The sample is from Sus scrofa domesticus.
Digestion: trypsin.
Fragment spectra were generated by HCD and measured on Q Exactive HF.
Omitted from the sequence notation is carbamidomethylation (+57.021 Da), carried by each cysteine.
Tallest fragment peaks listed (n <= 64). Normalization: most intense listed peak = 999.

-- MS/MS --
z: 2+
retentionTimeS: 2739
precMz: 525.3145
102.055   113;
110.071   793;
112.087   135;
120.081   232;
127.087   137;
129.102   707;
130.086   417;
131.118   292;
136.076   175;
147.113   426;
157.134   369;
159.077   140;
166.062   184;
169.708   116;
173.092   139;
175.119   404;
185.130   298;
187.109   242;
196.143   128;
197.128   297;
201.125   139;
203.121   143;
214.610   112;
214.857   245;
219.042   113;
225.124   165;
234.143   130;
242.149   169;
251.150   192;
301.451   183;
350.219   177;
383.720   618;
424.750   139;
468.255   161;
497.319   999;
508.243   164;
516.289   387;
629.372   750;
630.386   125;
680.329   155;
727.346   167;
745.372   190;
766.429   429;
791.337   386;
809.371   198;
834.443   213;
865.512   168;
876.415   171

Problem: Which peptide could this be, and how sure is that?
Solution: AIVHLVNQR
Probability: 0.99

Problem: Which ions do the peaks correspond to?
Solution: 110.071 -> H immonium, 112.087 -> R-NH3 immonium, 157.134 -> a2, 175.119 -> y1, 185.130 -> b2, 350.219 -> internal IVH, 383.720 -> y6^2, 516.289 -> y4, 629.372 -> y5, 766.429 -> y6

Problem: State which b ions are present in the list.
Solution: b2.